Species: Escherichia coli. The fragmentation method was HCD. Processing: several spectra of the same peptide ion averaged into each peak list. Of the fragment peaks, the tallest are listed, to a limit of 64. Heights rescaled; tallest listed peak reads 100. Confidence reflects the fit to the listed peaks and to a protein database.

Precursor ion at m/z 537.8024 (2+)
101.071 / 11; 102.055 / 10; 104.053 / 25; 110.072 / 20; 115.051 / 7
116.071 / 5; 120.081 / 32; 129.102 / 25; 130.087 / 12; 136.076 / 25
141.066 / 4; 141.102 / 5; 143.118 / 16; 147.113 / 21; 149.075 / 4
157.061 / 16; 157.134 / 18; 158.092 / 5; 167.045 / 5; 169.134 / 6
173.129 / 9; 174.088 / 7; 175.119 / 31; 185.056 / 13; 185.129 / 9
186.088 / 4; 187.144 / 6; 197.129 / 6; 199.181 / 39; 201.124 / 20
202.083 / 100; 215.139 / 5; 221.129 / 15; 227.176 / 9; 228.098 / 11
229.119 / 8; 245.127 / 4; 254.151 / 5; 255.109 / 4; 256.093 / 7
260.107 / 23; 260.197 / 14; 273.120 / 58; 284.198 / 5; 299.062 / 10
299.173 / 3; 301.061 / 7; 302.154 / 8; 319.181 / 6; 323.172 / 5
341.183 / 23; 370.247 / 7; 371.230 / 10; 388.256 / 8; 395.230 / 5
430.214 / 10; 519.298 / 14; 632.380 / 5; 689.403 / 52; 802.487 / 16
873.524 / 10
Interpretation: SNAIGLMQIK
Confidence: 70%
Competing matches: SNAIGLMQLK (30%)
Peaks accounted for for the first candidate:
147.113: y1
260.197: y2
388.256: y3
519.298: y4
632.380: y5
689.403: y6
802.487: y7
873.524: y8
202.083: b2
273.120: b3
129.102: y1-18
130.087: y1-17
370.247: y3-18
371.230: y3-17
185.056: b2-17
255.109: b3-18
256.093: b3-17
174.088: a2
245.127: a3
157.134: int. AI-28
158.092: int. NA-28
185.129: int. AI
186.088: int. NA
260.107: int. MQ
284.198: int. IGL
299.173: int. NAI
302.154: int. GLM
430.214: int. GLMQ
101.071: imm. Q
104.053: imm. M